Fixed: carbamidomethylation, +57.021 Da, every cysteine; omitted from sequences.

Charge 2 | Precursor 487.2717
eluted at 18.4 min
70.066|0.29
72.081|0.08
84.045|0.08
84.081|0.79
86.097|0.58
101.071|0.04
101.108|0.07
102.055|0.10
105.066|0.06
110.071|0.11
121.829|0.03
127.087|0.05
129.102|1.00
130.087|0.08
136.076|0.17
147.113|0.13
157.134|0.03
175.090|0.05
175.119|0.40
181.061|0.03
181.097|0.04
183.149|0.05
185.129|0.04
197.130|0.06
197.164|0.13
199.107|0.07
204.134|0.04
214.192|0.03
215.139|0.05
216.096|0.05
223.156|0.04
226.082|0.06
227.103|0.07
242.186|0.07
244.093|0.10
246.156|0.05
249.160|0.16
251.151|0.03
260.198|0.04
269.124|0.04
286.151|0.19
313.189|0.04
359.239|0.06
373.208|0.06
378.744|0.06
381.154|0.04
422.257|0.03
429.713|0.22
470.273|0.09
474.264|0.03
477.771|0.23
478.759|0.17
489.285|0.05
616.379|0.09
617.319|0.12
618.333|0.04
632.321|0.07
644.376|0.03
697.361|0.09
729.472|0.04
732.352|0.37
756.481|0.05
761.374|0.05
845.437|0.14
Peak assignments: 175.119 y1+ +R, 617.319 y5+, 732.352 y6+ +D, 845.437 y7+ +I, 242.186 b2+ +KI, 286.151 y2-H2O+, 470.273 y4-H2O+, 101.108 a1+, 214.192 a2+, 478.759 prec-NH3++, 84.045 imm E-H2O, 84.081 imm K-NH3, 86.097 imm L/I, 102.055 imm E
Peptide candidates:
1. KIDEALER - 0.90
Theoretical neutral mass: 972.5240 Da
Precursor mass error: +5.0 ppm
Matched intensity: 41%
Protein match: Dystrophin (Dmd, P11531)
Protein positions: 2921-2928
Protein's organism: Mus musculus

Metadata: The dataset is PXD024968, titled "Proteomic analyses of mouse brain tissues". Derived from Mus musculus. The proteins underwent trypsin digestion. These are HCD spectra acquired on Q Exactive HF.